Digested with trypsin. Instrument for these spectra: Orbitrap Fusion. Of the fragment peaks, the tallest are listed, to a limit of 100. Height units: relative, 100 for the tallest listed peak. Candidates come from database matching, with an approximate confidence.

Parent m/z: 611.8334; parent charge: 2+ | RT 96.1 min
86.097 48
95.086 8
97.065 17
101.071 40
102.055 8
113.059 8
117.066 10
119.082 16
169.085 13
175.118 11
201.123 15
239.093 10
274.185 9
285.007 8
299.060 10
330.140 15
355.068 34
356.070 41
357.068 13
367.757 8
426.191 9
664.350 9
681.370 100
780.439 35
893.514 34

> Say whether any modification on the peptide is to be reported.
No, there is none to report.

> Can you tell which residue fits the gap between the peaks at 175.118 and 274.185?
Spacing 99.067 -> valine (V), residue mass 99.068.

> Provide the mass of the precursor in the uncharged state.
Computed: 1221.652 Da. Method: (m/z − 1.00728) × 2.

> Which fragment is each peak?
y1+ +R = 175.118, y2+ +V = 274.185, y5+ +PYF = 681.370, y6+ +V = 780.439, y7+ +L = 893.514, b3+ +NSQ = 330.140, y5-NH3+ = 664.350, b4-NH3+ = 426.191, L/I immonium = 86.097, Q immonium = 101.071

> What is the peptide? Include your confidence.
NSQLVPYFVR (firm, 99%)

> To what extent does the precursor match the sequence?
The expected m/z is 611.8326, making the error +1.3 ppm.